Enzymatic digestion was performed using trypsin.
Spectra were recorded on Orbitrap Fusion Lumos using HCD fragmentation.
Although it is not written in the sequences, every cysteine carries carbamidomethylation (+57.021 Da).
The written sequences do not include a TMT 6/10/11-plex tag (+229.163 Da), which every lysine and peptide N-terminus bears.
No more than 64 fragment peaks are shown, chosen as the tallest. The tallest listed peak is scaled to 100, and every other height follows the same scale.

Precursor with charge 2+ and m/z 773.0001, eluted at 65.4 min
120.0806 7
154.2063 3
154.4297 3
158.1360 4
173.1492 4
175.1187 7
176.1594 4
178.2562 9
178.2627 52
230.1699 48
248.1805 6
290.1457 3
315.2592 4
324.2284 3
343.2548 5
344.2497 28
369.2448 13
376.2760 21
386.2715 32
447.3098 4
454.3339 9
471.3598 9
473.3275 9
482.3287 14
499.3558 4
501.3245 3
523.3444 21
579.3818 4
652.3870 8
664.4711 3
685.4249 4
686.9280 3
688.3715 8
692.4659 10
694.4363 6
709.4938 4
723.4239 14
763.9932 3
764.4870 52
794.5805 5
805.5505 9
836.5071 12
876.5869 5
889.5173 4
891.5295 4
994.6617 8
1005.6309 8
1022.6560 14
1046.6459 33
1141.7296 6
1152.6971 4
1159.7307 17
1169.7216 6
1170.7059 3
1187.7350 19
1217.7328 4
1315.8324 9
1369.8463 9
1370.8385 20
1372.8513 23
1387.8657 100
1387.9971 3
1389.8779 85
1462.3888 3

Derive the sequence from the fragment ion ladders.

The neutral mass is 1543.986 Da for the 2+ precursor at m/z 773.0001.

In the y series, reading runs from the C-terminus and begins at water plus a proton (19.018):
y1 376.2760: +357.2582 = K(+229.16)
y2 523.3444: +147.0684 = F
y3 652.3870: +129.0426 = E
y4 723.4239: +71.0369 = A
y5 836.5071: +113.0832 = L/I
y7 1046.6459: +210.1388 = possibly L/I + P (order not shown)
y8 1159.7307: +113.0848 = L/I
Taking the last y ion from MH+ leaves 385.26 = R with the terminal +229.16

b series from the N-terminal end, starting value H+ (1.007):
b1 386.2715: +385.2642 = R with the terminal +229.16
b2 499.3558: +113.0843 = L/I
b4 709.4938: +210.1380 = possibly L/I + P (order not shown)
b? 1022.6560: +313.1622 = unidentified residues
b? 1169.7216: +147.0656 = F
MH+ - H2O - last b ion: 357.26 = K(+229.16)

The steps fix RL[210.1380 Da]LAEFK, where a mass stands for residues that they leave open. Mass does not tell L from I, so L stands for either.

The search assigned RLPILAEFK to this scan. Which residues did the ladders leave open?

PI weighs 210.137, for the gap of 210.1380.
Calculated mass 1543.986 Da; observed 1543.986 Da.

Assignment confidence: high
Assignments:
  120.0806 immonium F
  230.1699 intact tag
  324.2284 LPI internal
  376.2760 y1+
  386.2715 b1+
  447.3098 b6++
  471.3598 a2+
  482.3287 b2-NH3+
  499.3558 b2+
  523.3444 y2+
  579.3818 b3-NH3+
  652.3870 y3+
  692.4659 b4-NH3+
  709.4938 b4+
  723.4239 y4+
  763.9932 p-H2O++
  764.4870 p-NH3++
  805.5505 b5-NH3+
  836.5071 y5+
  876.5869 b6-NH3+
  994.6617 a7+
  1005.6309 b7-NH3+
  1022.6560 b7+
  1046.6459 y7+
  1141.7296 a8+
  1152.6971 b8-NH3+
  1159.7307 y8+
  1169.7216 b8+